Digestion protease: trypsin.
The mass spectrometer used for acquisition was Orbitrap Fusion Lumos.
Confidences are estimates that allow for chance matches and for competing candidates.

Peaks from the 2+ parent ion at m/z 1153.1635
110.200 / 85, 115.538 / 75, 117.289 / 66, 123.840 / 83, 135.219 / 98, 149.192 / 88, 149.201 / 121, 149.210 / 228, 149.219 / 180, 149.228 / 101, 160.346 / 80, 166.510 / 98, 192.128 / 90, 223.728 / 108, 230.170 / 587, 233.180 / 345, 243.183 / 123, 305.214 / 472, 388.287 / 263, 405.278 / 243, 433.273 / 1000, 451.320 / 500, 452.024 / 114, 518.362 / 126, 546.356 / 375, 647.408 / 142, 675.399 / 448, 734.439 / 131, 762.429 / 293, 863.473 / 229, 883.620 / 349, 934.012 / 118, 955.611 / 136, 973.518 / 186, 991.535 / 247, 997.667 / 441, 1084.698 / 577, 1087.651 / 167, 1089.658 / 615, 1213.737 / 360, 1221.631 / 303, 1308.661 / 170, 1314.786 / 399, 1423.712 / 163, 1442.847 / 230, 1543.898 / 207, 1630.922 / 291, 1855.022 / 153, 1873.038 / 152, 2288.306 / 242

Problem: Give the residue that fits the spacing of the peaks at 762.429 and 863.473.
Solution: Subtraction gives 101.044, which matches the residue mass of threonine (T) (101.048).

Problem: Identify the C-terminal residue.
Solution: The residue is lysine (K).

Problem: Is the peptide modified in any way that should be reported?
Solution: Yes, record a TMTpro tag on the N-terminus, a TMTpro tag on K11 and a TMTpro tag on K12.

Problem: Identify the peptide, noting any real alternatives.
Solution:
#1 [+304.2071]-QLESTQTESNK[+304.2071]K[+304.2071]	0.99

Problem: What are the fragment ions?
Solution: 451.320 = y_1, 883.620 = y_2, 997.667 = y_3, 1084.698 = y_4, 1213.737 = y_5, 1314.786 = y_6, 1442.847 = y_7, 1543.898 = y_8, 1630.922 = y_9, 1873.038 = y_11, 433.273 = b_1, 546.356 = b_2, 675.399 = b_3, 762.429 = b_4, 863.473 = b_5, 991.535 = b_6, 1221.631 = b_8, 1308.661 = b_9, 1855.022 = b_11, 973.518 = b_6-H2O, 405.278 = a_1, 518.362 = a_2, 647.408 = a_3, 734.439 = a_4, 305.214 = tag ion

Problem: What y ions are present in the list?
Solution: y1, y2, y3, y4, y5, y6, y7, y8, y9 and y11.

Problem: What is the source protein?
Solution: Kinesin-1 heavy chain (Kif5b, Q61768), residues 610 to 621.

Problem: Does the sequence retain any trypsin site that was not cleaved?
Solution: The number of missed sites is 1: after K11.